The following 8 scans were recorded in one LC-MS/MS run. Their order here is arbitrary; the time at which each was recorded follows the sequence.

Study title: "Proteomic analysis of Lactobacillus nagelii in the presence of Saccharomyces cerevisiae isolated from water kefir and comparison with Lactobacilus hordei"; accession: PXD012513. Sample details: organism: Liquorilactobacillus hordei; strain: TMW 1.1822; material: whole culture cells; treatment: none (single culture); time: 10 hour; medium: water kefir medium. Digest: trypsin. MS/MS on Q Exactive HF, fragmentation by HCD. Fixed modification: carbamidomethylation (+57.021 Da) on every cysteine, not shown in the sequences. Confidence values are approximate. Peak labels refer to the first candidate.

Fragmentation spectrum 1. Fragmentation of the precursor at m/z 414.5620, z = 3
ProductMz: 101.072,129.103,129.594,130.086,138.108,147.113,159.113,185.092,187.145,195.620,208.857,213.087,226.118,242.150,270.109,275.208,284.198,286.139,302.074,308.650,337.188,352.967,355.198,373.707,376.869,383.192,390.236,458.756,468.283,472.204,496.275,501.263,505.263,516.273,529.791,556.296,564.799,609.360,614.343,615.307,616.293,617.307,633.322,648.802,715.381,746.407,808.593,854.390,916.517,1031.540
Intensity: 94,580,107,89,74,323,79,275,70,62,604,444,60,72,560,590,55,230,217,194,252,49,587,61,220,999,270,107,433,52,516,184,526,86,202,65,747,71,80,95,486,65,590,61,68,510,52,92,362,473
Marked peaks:
ion	m/z
imm. Q	101.072
y1-H2O	129.103
y2-NH3(2+)	129.594
y1-NH3	130.086
y2(2+)	138.108
y1	147.113
internal-PD-CO	185.092
y3(2+)	195.620
internal-PD	213.087
internal-IQ	242.150
internal-PDG	270.109
y2	275.208
internal-GLI	284.198
internal-DGL	286.139
y5-NH3(2+)	308.650
a4	355.198
y6(2+)	373.707
y10(3+)	376.869
b4	383.192
y3	390.236
y8(2+)	458.756
a5	468.283
internal-IQDD	472.204
b5	496.275
y4	505.263
y9(2+)	516.273
y10(2+)	564.799
b6	609.360
y5-H2O	615.307
y5-NH3	616.293
y5	633.322
y6	746.407
y8	916.517
y9	1031.540
Best match: IPDGLIQDDKK, very high, 99%
Eluted at 47.7 min

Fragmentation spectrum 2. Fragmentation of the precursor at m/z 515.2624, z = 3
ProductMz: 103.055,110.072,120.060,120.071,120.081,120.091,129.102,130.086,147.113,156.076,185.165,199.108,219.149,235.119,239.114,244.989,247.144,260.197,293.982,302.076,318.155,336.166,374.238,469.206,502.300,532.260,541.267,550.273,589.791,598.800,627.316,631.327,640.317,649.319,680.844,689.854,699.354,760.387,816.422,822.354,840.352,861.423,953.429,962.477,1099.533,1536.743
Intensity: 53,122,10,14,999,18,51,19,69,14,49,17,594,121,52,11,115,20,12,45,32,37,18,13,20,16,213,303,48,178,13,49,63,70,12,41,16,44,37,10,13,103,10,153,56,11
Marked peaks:
ion	m/z
imm. H	110.072
imm. F	120.081
y1-H2O	129.102
y1-NH3	130.086
y1	147.113
internal-TP	199.108
a2	219.149
internal-PH	235.119
internal-HT	239.114
b2	247.144
y2	260.197
internal-TPH-H2O	318.155
internal-TPH	336.166
y3	374.238
internal-HTTE	469.206
y4	502.300
y9-H2O(2+)	541.267
y9(2+)	550.273
y10-H2O(2+)	589.791
y10(2+)	598.800
y11-H2O(2+)	640.317
y11(2+)	649.319
y12-H2O(2+)	689.854
y6	760.387
y7	861.423
y8	962.477
y9	1099.533
Best match: FVTPHTTEEQNLK, very high, 99%
Eluted at 43.6 min

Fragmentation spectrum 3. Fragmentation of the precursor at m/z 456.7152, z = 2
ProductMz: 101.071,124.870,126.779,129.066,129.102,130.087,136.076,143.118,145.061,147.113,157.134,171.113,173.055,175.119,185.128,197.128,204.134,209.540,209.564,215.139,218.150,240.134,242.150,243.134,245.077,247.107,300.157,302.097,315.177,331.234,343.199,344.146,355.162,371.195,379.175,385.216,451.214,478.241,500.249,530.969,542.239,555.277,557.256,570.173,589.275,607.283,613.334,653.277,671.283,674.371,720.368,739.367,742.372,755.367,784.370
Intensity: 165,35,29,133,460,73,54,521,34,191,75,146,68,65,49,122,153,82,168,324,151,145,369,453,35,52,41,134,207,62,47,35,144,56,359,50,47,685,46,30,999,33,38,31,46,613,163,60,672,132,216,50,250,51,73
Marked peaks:
ion	m/z
a2	101.071
b2	129.066
imm. Y	136.076
y1	175.119
b3	242.150
y3-CH4SO	315.177
a4	343.199
b4	371.195
y3	379.175
y4-CH4SO	478.241
y4	542.239
y5-CH4SO	607.283
y5-H2O	653.277
y5	671.283
y6-CH4SO	720.368
y6	784.370
Best match: GALEYGM[Oxidation]R, very high, 99%
Eluted at 34.8 min

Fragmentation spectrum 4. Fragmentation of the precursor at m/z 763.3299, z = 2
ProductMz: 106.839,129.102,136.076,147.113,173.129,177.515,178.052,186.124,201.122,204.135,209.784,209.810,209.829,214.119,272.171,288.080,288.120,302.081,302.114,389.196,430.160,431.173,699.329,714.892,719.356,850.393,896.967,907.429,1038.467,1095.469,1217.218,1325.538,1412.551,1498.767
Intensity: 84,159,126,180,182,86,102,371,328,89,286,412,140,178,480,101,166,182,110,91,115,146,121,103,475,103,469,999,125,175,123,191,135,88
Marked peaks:
ion	m/z
y1-H2O	129.102
y1	147.113
a2	173.129
b2	201.122
internal-DDG	288.080
b4	431.173
y6	719.356
y7	850.393
y8	907.429
y9	1038.467
y10	1095.469
y12	1325.538
y13	1412.551
Best match: ISDDGMGMSDEQLK, very high, 99%
Eluted at 58.5 min

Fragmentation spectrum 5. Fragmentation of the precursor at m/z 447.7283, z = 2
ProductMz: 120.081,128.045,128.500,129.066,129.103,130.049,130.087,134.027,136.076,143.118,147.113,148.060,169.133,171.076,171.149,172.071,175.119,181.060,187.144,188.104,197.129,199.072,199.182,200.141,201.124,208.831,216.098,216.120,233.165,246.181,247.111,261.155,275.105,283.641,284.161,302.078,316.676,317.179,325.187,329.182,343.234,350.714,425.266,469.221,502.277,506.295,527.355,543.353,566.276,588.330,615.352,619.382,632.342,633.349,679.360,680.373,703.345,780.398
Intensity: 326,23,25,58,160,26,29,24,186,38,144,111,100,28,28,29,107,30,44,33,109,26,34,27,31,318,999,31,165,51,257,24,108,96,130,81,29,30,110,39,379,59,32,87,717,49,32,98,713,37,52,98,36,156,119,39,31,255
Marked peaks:
ion	m/z
imm. F	120.081
y1	175.119
a2	188.104
b2-NH3	199.072
b2	216.098
y4(2+)	283.641
internal-NIP	325.187
b3	329.182
y3	469.221
y4-CH4SO	502.277
y4	566.276
y5	679.360
Best match: TNIPFM[Oxidation]R, high, 95%
Eluted at 71.6 min

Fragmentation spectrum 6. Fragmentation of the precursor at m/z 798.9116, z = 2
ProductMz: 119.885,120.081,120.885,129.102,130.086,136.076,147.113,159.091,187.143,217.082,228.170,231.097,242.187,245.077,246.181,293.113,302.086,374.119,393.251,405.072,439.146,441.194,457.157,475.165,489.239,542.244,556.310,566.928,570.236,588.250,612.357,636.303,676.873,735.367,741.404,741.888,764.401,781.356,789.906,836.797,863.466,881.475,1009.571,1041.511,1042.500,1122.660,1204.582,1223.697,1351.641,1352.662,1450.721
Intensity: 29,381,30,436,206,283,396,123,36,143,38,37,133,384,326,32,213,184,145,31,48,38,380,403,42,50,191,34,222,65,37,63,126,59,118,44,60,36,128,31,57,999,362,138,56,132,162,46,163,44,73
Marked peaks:
ion	m/z
imm. F	120.081
y1-H2O	129.102
y1-NH3	130.086
imm. Y	136.076
y1	147.113
a2	217.082
y2-H2O	228.170
internal-ET	231.097
internal-LK	242.187
b2	245.077
y2	246.181
internal-EY	293.113
b3	374.119
y3	393.251
b4-H2O	457.157
b4	475.165
y4	556.310
b5-H2O	570.236
b5	588.250
y10(2+)	612.357
internal-PVEYF	636.303
y11(2+)	676.873
internal-PVEYFV	735.367
y12(2+)	741.404
precursor-H2O(2+)	789.906
y7-H2O	863.466
y7	881.475
y8	1009.571
b9	1041.511
y9	1122.660
b10	1204.582
y10	1223.697
b11	1351.641
b12	1450.721
Best match: DEETLKPVEYFVK, very high, 99%
Eluted at 81.4 min

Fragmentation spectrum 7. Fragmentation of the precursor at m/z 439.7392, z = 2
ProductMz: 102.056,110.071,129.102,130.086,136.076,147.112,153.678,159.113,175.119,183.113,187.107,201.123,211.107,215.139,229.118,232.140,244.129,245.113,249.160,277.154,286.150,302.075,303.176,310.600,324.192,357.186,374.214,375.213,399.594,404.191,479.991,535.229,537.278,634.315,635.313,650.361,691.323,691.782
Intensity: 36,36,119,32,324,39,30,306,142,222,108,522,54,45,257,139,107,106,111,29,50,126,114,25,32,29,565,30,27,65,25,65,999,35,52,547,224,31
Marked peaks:
ion	m/z
a1	102.056
imm. Y	136.076
y1	175.119
a2	201.123
b2-H2O	211.107
b2	229.118
internal-IY-CO	249.160
internal-IY	277.154
y2-NH3	286.150
y2	303.176
b3-H2O	324.192
y3-NH3	357.186
y3	374.214
y4	537.278
y5	650.361
Best match: EVIYAQR, very high, 99%
Eluted at 35.2 min

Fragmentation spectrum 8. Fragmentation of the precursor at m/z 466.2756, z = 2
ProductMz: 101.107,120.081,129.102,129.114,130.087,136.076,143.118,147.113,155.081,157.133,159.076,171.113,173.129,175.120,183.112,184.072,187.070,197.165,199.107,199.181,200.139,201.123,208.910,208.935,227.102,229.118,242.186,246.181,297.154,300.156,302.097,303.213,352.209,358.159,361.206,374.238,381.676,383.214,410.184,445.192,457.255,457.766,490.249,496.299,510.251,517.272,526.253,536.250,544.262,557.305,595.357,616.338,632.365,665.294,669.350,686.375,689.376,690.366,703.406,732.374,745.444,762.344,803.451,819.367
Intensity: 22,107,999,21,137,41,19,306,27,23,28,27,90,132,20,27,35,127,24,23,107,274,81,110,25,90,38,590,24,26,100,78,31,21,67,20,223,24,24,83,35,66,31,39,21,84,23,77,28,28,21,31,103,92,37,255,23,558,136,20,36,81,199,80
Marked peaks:
ion	m/z
a1	101.107
y1-H2O	129.102
y1-NH3	130.087
y1	147.113
b2	242.186
y2	246.181
internal-IED	358.159
y3	361.206
internal-SIED	445.192
precursor-NH3(2+)	457.766
y4	490.249
b6-NH3	669.350
b6	686.375
y6	690.366
y7	803.451
Best match: KISIEDVK, very high, 99%
Likely also present: LGPEEMTR, 2+, precursor 466.73. Ions: b2 171.113, y1 175.120, b5 526.253, y4 536.250, y5 665.294, y6 762.344, y7 819.367
Eluted at 41.7 min